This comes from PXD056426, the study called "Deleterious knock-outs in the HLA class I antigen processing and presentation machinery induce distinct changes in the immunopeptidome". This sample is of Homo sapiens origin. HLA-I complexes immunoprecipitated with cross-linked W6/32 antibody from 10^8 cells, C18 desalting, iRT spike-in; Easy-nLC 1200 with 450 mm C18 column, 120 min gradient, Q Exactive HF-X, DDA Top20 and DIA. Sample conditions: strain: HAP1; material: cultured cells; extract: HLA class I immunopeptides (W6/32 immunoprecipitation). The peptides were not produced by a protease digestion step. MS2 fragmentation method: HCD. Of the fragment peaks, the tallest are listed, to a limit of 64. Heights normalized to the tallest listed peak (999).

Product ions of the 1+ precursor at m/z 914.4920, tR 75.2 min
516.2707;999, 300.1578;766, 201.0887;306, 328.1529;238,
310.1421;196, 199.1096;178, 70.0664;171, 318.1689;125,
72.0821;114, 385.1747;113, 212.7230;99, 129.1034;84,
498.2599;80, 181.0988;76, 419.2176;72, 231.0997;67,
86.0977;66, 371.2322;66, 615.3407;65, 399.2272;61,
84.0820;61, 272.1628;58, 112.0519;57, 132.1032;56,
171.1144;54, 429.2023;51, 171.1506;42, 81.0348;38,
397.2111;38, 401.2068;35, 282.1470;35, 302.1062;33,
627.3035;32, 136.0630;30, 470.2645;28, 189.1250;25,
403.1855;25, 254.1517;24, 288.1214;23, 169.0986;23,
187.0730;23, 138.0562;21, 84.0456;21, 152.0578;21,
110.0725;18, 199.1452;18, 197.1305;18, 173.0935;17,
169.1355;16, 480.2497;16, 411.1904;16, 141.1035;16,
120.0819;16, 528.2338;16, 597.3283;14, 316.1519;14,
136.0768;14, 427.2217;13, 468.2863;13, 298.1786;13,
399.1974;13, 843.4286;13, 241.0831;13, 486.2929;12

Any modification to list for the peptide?
Negative.

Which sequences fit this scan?
AEVVPTEGL
Estimated confidence: 99%

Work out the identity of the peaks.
{"70.0664": "immonium P", "72.0821": "immonium V", "84.0456": "immonium E-H2O", "86.0977": "immonium L/I", "132.1032": "y(1)", "169.1355": "int VP-CO", "171.1144": "y(2)-H2O", "171.1506": "int VV-CO", "173.0935": "a(2)", "181.0988": "int PT-H2O", "187.0730": "int EG", "189.1250": "y(2)", "197.1305": "int VP", "199.1096": "int PT", "199.1452": "int VV", "201.0887": "b(2)", "231.0997": "int TE", "272.1628": "a(3)", "288.1214": "int TEG", "298.1786": "int VPT", "300.1578": "b(3)", "310.1421": "int PTE-H2O", "318.1689": "y(3)", "328.1529": "int PTE", "371.2322": "a(4)", "385.1747": "int PTEG", "399.2272": "b(4)", "401.2068": "y(4)-H2O", "419.2176": "y(4)", "427.2217": "int VPTE", "498.2599": "y(5)-H2O", "516.2707": "y(5)", "597.3283": "b(6)", "615.3407": "y(6)"}